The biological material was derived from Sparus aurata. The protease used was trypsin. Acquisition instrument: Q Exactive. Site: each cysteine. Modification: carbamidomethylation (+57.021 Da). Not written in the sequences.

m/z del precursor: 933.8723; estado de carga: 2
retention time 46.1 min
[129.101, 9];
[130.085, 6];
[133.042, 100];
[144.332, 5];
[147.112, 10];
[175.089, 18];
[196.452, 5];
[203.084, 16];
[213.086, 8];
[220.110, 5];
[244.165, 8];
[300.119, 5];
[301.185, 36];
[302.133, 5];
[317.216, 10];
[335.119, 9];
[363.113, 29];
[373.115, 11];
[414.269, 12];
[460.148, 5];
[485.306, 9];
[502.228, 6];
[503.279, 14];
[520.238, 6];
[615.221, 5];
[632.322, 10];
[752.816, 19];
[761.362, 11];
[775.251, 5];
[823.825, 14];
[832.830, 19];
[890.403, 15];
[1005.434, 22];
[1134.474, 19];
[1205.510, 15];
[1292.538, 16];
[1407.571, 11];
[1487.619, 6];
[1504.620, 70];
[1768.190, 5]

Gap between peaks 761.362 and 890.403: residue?
Observed 129.041, residue mass 129.043, matched to glutamate (E).

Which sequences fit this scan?
AMCPDSAEDEEEGEGLK
Certainty: very high

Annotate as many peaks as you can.
133.042	immonium C(cam)
1504.620	y(14)
363.113	b(3)
1005.434	y(9)
752.816	y(14)++
832.830	y(15)++
1134.474	y(10)
175.089	a(2)
203.084	b(2)
1292.538	y(12)
1205.510	y(11)
890.403	y(8)
823.825	y(15)-H2O++
503.279	y(5)
373.115	int CPD
1407.571	y(13)
761.362	y(7)
632.322	y(6)
317.216	y(3)
147.112	y(1)
129.101	y(1)-H2O
335.119	a(3)
213.086	int PD
130.085	y(1)-NH3
460.148	int CPDS
300.119	int PDS
615.221	int PDSAED

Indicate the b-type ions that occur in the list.
b2 and b3.

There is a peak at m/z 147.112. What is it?
At m/z 147.112: y(1), corresponding to the last residue (K), charge 1+.

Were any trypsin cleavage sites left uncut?
Missed cleavages: none.